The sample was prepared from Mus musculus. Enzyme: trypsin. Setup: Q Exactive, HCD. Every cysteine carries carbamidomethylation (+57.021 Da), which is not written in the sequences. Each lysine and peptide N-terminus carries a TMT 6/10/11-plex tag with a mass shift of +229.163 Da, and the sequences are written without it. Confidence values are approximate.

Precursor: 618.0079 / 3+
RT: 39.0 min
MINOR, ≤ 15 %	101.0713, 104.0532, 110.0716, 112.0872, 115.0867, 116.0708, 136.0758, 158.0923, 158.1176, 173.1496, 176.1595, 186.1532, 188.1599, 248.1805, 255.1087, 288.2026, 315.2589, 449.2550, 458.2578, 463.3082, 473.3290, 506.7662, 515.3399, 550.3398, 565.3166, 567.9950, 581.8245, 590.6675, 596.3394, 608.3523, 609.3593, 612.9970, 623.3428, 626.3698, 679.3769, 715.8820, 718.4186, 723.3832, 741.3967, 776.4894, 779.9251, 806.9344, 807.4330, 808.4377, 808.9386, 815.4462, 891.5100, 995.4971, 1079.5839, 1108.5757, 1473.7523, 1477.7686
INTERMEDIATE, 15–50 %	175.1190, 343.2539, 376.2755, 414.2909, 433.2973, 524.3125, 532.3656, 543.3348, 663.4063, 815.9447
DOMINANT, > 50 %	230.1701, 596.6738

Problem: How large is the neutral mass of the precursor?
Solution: 1851.002 Da [(m/z − 1.00728) × 3].

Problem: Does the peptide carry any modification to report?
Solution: Yes, oxidation on M4.

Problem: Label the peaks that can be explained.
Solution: 376.28 (y1), 433.30 (y2), 532.37 (y3), 663.41 (y4), 776.49 (y5), 891.51 (y6), 524.31 (y7++), 581.82 (y8++), 343.25 (b1), 414.29 (b2), 543.33 (b3), 626.37 (b4-CH4SO), 741.40 (b5-CH4SO), 315.26 (a1), 515.34 (a3), 596.67 (precursor-CH4SO+++), 104.05 (imm M), 112.09 (imm R-NH3), 230.17 (intact tag)

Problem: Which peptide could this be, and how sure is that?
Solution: LAEM(ox)DRDLMVGK (firm, 99%)

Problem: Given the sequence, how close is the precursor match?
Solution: Theoretical m/z = 618.0073, thus error = +1.0 ppm.

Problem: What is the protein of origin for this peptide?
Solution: Protein LZIC (Lzic, Q8K3C3), residues 110 to 121.